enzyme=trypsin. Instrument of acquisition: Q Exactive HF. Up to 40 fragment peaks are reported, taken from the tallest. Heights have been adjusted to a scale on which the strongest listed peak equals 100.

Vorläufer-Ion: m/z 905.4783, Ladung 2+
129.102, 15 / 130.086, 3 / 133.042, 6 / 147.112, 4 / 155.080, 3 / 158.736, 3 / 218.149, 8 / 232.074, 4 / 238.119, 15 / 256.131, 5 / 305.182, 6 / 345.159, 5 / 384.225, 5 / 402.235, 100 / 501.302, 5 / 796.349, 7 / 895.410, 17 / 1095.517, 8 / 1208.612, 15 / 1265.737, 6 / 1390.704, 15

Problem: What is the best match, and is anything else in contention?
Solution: ALC[Carbamidomethyl]AEHNVSLLTVPSAK
ID confidence: confident

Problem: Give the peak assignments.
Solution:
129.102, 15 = y(1)-18 / 130.086, 3 = y(1)-17 / 133.042, 6 = immonium C(cam) / 147.112, 4 = y(1) / 155.080, 3 = none / 158.736, 3 = none / 218.149, 8 = y(2) / 232.074, 4 = int C[Carbamidomethyl]A / 238.119, 15 = int PSA-18 / 256.131, 5 = int PSA / 305.182, 6 = y(3) / 345.159, 5 = b(3) / 384.225, 5 = y(4)-18 / 402.235, 100 = y(4) / 501.302, 5 = y(5) / 796.349, 7 = b(7) / 895.410, 17 = b(8) / 1095.517, 8 = b(10) / 1208.612, 15 = b(11) / 1265.737, 6 = y(12) / 1390.704, 15 = b(13)-18

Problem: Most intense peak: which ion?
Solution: The peak at m/z 402.235 belongs to y(4), i.e. the last 4 residues (PSAK), charge 1+.

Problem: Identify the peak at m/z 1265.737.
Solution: m/z 1265.737, ion y(12), the last 12 residues (HNVSLLTVPSAK), charge 1+.

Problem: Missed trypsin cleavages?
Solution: None present.